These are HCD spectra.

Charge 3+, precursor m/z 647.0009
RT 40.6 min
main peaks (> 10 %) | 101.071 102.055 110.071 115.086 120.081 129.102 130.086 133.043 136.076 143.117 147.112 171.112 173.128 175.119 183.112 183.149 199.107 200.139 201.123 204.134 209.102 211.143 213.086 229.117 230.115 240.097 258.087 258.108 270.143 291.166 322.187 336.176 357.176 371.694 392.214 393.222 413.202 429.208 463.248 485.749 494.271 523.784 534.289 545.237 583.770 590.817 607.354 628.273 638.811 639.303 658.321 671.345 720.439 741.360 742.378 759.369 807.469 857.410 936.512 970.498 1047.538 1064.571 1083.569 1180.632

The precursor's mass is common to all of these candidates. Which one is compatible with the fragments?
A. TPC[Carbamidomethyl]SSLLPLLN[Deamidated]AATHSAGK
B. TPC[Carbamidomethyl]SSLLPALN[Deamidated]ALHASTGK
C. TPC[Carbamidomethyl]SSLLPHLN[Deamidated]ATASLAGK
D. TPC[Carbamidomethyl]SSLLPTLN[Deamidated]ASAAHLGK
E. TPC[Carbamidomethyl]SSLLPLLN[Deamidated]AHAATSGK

Chosen: E (TPC[Carbamidomethyl]SSLLPLLN[Deamidated]AHAATSGK).

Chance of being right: 0.99
Fragment annotation:
| m/z | ion |
|---|---|
| 110.07 | immonium H |
| 129.10 | y1-H2O |
| 130.09 | y1-NH3 |
| 133.04 | immonium C(cam) |
| 147.11 | y1 |
| 171.11 | a2 |
| 199.11 | b2 |
| 204.13 | y2 |
| 291.17 | y3 |
| 336.18 | y7²⁺ |
| 371.69 | y8²⁺ |
| 392.21 | y4 |
| 429.21 | y9²⁺ |
| 463.25 | y5 |
| 485.75 | y10²⁺ |
| 534.29 | y6 |
| 545.24 | internal PC[Carbamidomethyl]SSL |
| 590.82 | y12²⁺ |
| 628.27 | b6-H2O |
| 658.32 | internal PC[Carbamidomethyl]SSLL |
| 671.35 | y7 |
| 741.36 | b7-H2O |
| 742.38 | y8 |
| 759.37 | b7 |
| 857.41 | y9 |
| 970.50 | y10 |
| 1064.57 | b10-H2O |
| 1083.57 | y11 |
| 1180.63 | y12 |